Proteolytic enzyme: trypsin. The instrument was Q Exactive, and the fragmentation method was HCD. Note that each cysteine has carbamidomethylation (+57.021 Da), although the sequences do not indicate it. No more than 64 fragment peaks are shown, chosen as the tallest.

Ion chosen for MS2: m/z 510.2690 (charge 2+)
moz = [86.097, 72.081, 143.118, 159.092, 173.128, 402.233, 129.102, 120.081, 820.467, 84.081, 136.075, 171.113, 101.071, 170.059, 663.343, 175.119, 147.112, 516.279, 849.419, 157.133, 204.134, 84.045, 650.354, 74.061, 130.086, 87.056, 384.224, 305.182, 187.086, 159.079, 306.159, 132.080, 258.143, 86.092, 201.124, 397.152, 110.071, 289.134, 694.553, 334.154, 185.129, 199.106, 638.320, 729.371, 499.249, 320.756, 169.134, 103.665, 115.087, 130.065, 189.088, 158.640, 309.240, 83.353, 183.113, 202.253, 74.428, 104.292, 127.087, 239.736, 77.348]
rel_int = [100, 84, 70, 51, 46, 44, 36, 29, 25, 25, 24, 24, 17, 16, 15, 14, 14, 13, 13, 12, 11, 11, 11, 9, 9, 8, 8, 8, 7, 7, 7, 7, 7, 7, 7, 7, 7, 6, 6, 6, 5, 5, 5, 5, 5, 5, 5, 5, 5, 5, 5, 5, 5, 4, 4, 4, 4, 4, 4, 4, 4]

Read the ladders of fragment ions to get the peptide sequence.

Precursor m/z = 510.2690, charge = 2+, neutral mass = 1018.523 Da.

Take water plus a proton (19.018) as the start and read the y series from the C-terminus:
y1 147.112: +128.094 = K
y2 204.134: +57.022 = G
y3 305.182: +101.048 = T
y4 402.233: +97.051 = P
y5 516.279: +114.046 = N
y6 663.343: +147.064 = F
y7 849.419: +186.076 = W
How far from the last y ion to MH+? 170.11 = a gap that could be A + V, or G + L/I

Partial sequence: [170.11 Da]WFNPTGK.

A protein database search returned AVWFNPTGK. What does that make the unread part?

The gap of 170.11 is AV, calculated 170.106.
Peptide mass: 1018.524 Da (calculated).

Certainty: 0.99
Interpreted peaks: 147.11 is y1, 204.13 is y2, 305.18 is y3, 402.23 is y4, 516.28 is y5, 663.34 is y6, 849.42 is y7, 171.11 is b2, 129.10 is y1-H2O, 130.09 is y1-NH3, 384.22 is y4-H2O, 499.25 is y5-NH3, 143.12 is a2, 199.11 is internal PT, 306.16 is internal WF-CO, 334.15 is internal WF, 72.08 is imm(V), 74.06 is imm(T), 84.08 is imm(K-NH3), 87.06 is imm(N), 120.08 is imm(F), 159.09 is imm(W)